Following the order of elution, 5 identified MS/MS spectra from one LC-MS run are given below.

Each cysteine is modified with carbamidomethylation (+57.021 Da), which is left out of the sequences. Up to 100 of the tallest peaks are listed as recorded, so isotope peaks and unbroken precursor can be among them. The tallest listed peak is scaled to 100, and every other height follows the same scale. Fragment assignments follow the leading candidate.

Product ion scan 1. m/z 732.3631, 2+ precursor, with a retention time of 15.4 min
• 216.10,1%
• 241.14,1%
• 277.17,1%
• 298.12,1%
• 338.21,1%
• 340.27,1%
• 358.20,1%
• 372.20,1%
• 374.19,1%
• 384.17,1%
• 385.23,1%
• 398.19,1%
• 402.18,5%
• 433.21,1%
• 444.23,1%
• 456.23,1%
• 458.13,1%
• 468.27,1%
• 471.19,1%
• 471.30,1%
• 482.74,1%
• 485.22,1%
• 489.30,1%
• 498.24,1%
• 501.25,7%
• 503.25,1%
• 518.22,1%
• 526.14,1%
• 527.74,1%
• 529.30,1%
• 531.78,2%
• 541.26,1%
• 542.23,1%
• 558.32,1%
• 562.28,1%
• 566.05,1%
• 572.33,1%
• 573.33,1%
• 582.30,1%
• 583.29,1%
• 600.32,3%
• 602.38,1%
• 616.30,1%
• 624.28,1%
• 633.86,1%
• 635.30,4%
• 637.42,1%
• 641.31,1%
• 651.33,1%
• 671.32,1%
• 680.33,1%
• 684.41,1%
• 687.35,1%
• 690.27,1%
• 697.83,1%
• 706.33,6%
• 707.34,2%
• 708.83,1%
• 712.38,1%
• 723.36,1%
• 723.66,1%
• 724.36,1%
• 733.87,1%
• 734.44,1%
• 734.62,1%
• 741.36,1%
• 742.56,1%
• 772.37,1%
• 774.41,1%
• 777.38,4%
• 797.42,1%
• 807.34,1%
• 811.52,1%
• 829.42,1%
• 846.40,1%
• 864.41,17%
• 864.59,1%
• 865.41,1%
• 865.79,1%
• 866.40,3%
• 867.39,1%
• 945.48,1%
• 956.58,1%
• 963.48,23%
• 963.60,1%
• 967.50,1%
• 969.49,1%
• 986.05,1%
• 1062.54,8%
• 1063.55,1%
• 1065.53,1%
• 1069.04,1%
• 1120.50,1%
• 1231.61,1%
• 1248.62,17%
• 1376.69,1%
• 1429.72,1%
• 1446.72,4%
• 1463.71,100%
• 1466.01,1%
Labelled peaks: 433.21: y3, 963.48: y8, 1062.54: y9, 531.78: y9(2+), 1248.62: y10, 1376.69: y11, 216.10: b2, 402.18: b3, 501.25: b4, 616.30: y5-NH3, 945.48: y8-H2O, 1231.61: y10-NH3, 680.33: y11-NH3(2+), 723.36: precursor-H2O(2+), 1463.71: precursor
Matches:
1. SQWVKDSTVEER - 90%

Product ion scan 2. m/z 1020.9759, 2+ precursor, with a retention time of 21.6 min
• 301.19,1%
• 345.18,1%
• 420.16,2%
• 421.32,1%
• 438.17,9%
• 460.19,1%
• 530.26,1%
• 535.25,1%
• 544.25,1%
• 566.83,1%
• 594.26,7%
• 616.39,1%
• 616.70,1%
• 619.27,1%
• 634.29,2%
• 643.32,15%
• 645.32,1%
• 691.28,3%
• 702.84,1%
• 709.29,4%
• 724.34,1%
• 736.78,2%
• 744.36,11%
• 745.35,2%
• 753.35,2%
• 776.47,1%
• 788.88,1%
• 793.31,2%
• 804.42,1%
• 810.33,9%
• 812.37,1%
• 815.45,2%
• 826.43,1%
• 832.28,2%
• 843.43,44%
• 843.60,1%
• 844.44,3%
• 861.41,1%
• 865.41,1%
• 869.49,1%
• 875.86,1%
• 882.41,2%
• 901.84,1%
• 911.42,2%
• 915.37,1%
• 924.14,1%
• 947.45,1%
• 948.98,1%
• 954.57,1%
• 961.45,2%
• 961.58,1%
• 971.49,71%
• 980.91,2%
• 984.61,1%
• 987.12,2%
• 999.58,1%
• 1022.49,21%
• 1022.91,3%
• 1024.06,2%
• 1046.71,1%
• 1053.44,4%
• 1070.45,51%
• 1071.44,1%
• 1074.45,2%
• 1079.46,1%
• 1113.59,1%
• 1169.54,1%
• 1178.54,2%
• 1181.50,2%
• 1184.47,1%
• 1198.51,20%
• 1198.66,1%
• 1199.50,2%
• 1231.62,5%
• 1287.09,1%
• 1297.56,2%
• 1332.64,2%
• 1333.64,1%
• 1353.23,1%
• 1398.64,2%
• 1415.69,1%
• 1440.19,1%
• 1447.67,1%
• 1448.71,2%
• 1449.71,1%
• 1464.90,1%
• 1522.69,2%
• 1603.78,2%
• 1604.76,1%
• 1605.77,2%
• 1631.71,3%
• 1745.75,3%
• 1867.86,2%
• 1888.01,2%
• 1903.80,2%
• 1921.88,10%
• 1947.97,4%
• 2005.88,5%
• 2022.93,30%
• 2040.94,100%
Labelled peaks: 438.17: y4, 594.26: y6, 709.29: y7, 810.33: y8, 1070.45: y10, 1198.51: y11, 1297.56: y12, 1398.64: y13, 544.25: b5, 643.32: b6, 744.36: b7, 843.43: b8, 971.49: b9, 1231.62: b11, 1332.64: b12, 1447.67: b13, 724.34: b13(2+), 1603.78: b15, 882.41: b16(2+), 1921.88: b18, 961.45: b18(2+), 420.16: y4-H2O, 691.28: y7-H2O, 1181.50: y11-NH3, 2040.94: precursor, 844.44: b8 13C, 1333.64: b12 13C
Matches:
1. RADNSVTVQPYTDGVCGTT - 99%

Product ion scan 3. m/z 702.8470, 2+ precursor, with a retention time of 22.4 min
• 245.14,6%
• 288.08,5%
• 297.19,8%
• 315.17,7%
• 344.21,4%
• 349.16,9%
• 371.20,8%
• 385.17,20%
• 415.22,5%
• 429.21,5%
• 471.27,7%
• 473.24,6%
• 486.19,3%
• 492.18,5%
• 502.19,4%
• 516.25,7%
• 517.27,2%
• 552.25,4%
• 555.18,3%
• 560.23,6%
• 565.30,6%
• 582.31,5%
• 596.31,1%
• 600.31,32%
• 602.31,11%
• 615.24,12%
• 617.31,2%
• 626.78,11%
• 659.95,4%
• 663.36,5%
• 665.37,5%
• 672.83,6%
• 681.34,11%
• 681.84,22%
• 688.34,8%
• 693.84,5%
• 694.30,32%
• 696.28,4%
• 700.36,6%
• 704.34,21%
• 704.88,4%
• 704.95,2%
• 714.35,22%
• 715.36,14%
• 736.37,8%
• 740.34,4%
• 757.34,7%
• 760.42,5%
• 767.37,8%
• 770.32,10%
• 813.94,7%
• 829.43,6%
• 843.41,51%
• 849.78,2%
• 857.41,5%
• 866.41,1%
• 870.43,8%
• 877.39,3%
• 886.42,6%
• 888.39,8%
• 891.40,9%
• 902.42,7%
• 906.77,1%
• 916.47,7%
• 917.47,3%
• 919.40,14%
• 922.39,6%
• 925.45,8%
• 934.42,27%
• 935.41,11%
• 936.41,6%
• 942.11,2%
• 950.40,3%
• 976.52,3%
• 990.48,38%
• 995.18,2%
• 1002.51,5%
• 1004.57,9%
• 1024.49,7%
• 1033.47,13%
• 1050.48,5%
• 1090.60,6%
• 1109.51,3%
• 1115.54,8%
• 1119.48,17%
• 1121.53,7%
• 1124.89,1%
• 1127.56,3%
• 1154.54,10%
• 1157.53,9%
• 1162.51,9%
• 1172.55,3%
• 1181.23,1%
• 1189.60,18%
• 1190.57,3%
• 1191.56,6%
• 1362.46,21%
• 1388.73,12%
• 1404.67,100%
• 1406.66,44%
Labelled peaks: 600.31: y5, 714.35: y6, 843.41: y7, 990.48: y8, 1190.57: y10, 415.22: b4, 919.40: b8, 1115.54: b10, 371.20: y3-H2O, 582.31: y5-H2O, 349.16: y6-NH3(2+), 1172.55: y10-H2O, 693.84: precursor-H2O(2+), 1404.67: precursor, 715.36: y6 13C
Matches:
1. TLAEFQ(+0.98)NNPVDR - 99%

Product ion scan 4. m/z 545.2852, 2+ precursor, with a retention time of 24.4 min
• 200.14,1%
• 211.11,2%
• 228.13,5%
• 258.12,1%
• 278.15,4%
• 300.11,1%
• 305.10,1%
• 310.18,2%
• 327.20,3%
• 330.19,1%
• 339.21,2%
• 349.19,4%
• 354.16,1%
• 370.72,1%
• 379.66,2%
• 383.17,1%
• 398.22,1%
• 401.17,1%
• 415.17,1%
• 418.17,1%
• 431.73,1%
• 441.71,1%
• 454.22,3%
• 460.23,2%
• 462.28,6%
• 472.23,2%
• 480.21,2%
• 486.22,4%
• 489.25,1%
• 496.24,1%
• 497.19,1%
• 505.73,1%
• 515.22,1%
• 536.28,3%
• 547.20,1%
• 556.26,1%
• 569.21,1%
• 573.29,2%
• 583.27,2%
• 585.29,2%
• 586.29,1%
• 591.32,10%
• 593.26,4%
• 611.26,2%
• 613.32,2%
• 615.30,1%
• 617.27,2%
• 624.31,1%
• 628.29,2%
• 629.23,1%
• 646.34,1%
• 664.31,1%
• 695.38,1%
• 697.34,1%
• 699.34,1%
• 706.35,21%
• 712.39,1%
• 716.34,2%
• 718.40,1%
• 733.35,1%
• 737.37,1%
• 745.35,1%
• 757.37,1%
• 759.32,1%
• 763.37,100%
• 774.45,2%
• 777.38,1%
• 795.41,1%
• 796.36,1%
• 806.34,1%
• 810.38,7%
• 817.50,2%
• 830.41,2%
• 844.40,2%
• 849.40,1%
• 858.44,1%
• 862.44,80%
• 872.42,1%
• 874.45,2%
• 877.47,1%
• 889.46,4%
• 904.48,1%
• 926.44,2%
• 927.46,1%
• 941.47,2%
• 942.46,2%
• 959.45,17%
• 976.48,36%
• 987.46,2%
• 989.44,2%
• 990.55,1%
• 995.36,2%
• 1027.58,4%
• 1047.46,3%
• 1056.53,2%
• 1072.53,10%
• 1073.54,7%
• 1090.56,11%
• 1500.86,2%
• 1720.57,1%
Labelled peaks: 278.15: y2, 349.19: y3, 462.28: y4, 591.32: y5, 706.35: y6, 763.37: y7, 862.44: y8, 431.73: y8(2+), 976.48: y9, 228.13: b2, 327.20: b3, 628.29: b6, 745.35: y7-H2O, 959.45: y9-NH3, 310.18: b3-NH3, 611.26: b6-NH3, 926.44: b9-NH3, 200.14: a2, 536.28: precursor-H2O(2+), 401.17: internal VGDE
Matches:
1. LNVGDELAMK - 99%

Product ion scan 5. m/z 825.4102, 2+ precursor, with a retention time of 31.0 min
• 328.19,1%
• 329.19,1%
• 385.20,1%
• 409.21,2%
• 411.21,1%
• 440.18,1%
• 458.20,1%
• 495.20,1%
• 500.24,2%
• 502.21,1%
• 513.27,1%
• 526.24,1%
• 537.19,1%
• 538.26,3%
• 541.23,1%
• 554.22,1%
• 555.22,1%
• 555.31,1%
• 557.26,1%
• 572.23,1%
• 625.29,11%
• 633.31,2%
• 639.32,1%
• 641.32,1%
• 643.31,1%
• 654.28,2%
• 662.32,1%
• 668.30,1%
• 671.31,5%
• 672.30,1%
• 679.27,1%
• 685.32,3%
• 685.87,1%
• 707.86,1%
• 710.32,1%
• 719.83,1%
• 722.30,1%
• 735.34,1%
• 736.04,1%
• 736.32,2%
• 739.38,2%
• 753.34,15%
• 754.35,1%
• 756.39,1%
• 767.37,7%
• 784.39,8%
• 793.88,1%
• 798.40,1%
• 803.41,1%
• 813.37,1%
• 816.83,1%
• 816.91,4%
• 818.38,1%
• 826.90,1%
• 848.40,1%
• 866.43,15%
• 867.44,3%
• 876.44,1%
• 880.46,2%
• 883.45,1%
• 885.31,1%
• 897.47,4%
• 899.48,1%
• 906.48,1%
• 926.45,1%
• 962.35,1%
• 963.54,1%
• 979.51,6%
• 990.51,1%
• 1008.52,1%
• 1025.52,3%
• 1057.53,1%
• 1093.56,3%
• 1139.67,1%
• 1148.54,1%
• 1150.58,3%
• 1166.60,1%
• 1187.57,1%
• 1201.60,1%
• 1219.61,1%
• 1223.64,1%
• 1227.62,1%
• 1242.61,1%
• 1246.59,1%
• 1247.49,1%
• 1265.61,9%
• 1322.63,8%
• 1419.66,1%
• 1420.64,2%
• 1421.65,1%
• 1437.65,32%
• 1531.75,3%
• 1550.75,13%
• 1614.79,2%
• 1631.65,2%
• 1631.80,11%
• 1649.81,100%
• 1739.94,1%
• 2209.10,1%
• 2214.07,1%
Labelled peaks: 409.21: y3, 538.26: y4, 625.29: y5, 753.34: y6, 866.43: y7, 979.51: y8, 1093.56: y9, 1150.58: y10, 1265.61: y11, 633.31: y11(2+), 1322.63: y12, 1437.65: y13, 1550.75: y14, 328.19: b3, 385.20: b4, 500.24: b5, 557.26: b6, 671.31: b7, 784.39: b8, 897.47: b9, 1025.52: b10, 735.34: y6-H2O, 736.32: y6-NH3, 1419.66: y13-H2O, 1420.64: y13-NH3, 710.32: y13-H2O(2+), 654.28: b7-NH3, 767.37: b8-NH3, 880.46: b9-NH3, 1008.52: b10-NH3, 643.31: a7, 756.39: a8, 816.91: precursor-NH3(2+), 1649.81: precursor, 329.19: b3 13C, 754.35: y6 13C, 867.44: y7 13C, 1421.65: y13-NH3 13C
Matches:
1. VLDGN(+0.98)GNIIQSEFDK - 99%

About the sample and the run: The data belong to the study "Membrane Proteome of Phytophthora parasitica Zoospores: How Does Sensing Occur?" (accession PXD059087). Taxon: Phytophthora nicotianae. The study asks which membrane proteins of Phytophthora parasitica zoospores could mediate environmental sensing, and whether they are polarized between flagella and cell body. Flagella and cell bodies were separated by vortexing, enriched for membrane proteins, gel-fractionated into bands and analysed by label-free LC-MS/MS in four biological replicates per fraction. Sample conditions: material: zoospore flagella membrane fraction; time: zoospore stage; medium: V8 liquid medium, then 2% water agar for 7 days, zoospores released in water; extract: membrane-enriched (Mem-PER), SDS-PAGE gel band in-gel tryptic digest. Enzymatic digestion was performed using trypsin. The instrument in this experiment was timsTOF Pro.